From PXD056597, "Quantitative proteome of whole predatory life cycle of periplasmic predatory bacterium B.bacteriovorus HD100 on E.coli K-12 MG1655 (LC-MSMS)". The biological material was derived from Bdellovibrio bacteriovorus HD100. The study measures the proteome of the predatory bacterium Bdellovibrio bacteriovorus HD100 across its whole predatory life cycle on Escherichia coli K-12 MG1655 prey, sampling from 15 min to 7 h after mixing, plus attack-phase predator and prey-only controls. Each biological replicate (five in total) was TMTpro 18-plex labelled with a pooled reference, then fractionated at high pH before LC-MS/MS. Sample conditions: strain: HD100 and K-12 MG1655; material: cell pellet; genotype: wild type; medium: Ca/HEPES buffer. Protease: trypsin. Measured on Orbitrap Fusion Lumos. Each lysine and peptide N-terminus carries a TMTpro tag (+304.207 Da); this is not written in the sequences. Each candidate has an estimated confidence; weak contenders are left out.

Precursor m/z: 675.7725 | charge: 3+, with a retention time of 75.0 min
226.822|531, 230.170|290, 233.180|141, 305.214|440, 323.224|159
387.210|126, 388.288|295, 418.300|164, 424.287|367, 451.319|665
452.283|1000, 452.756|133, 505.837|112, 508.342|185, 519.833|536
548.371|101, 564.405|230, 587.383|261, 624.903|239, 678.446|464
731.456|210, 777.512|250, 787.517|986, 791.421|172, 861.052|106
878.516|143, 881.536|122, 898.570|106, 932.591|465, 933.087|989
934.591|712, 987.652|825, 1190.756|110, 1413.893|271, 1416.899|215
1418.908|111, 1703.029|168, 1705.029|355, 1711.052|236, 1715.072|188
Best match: FPGKPLVNLK (prob. 99%)
Formula: C78[13C]21H164N16[15N]6O21; Monoisotopic mass: 2024.2968 Da; Intensity explained: 49%; Species: Bdellovibrio bacteriovorus; Order taken from the database: P2-K4, P5-L6
Fragment matches:
mz,ion
305.214,cleaved tag
424.287,a1+
451.319,y1+
452.283,b1+
519.833,b4++
564.405,y2+
587.383,int(PGK)
624.903,b6++
678.446,y3+
731.456,b8++
777.512,y4+
787.517,y9++
987.652,y6+